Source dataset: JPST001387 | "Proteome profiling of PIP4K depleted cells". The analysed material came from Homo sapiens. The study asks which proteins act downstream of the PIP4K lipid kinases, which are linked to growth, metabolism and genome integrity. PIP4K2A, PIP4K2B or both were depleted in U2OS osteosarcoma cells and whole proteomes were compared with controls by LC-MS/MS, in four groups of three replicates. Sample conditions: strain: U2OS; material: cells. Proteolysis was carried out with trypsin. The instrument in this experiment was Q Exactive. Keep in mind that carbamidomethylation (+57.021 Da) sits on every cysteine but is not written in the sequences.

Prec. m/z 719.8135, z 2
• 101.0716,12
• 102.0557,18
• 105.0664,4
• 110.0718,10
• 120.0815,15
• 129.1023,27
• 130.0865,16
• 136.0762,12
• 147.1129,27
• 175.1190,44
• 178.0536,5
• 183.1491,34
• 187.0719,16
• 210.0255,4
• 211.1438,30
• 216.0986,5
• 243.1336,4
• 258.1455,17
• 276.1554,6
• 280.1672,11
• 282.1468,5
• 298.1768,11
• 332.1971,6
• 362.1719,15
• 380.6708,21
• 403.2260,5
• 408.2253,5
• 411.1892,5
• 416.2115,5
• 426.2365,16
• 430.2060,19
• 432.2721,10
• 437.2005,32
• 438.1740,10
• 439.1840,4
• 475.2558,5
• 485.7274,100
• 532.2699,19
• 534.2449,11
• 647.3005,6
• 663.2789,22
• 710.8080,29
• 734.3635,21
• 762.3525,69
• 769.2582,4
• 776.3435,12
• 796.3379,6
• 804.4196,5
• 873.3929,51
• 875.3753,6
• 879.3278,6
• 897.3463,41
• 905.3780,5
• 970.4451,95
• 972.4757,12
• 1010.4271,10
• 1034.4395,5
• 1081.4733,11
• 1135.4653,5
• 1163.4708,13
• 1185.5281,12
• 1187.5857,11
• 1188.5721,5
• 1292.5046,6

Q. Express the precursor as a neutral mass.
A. The expression (m/z − 1.00728) × 2 evaluates to 1437.612 Da.

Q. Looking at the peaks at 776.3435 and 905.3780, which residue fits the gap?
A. Gap of 129.0345 observed, consistent with residue mass 129.0426 for glutamate (E).

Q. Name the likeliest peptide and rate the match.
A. {"EM[+15.9949]KEELEEEEK": "very high, 98%"}

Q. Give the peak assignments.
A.
| m/z | ion |
|---|---|
| 147.1129 | y1 |
| 276.1554 | y2 |
| 534.2449 | y4 |
| 663.2789 | y5 |
| 776.3435 | b6 |
| 905.3780 | b7 |
| 1034.4395 | b8 |
| 1163.4708 | b9 |
| 1292.5046 | b10 |
| 129.1023 | y1-H2O |
| 130.0865 | y1-NH3 |
| 258.1455 | y2-H2O |
| 102.0557 | a1 |
| 710.8080 | precursor-H2O^2 |
Likely also present: GGEHGPQVPLSQPPEDELDR (3+, m/z 719.68): y1 175.1190, y3 403.2260, b5 438.1740, y4 532.2699, y5 647.3005, b8 762.3525, y7 873.3929, y8 970.4451, y10 1185.5281